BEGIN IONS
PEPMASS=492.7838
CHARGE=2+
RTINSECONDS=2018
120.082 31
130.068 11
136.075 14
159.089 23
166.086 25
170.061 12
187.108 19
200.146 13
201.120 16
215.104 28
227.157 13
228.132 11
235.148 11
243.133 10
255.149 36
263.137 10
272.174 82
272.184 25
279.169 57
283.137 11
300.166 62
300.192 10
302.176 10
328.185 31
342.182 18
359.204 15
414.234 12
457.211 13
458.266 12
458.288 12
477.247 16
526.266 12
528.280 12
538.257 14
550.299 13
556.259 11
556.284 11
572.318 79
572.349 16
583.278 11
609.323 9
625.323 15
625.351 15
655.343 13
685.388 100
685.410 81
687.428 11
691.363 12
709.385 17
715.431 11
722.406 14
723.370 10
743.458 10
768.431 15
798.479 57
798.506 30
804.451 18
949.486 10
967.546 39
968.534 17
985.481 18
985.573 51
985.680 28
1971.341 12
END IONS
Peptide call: WLINVSPR, 99%
Formula: C46H73N13O11
Theoretical neutral mass: 983.5553 Da
Error: -2.2 ppm
Explained intensity: 34%
Bonds covered: 6 of 7
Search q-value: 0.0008
Protein: Translation initiation factor eIF4E, variant 2 (EIF4E, A0A6A5D2F3)
Position in protein: 100-107
Species: Schistosoma haematobium
Order taken from the database: P7-R8
Peak assignments: 159.089: a1 | 255.149: y2-NH3 | 272.174: y2 | 300.166: b2 | 342.182: y3-NH3 | 359.204: y3 | 414.234: internal INVS | 458.266: y4 | 572.318: y5 | 685.388: y6 | 798.479: y7

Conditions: organism=Schistosoma haematobium. Conditions of this sample: strain: Egyptian strain. Protein digestion was performed with trypsin. MS used: TripleTOF 5600.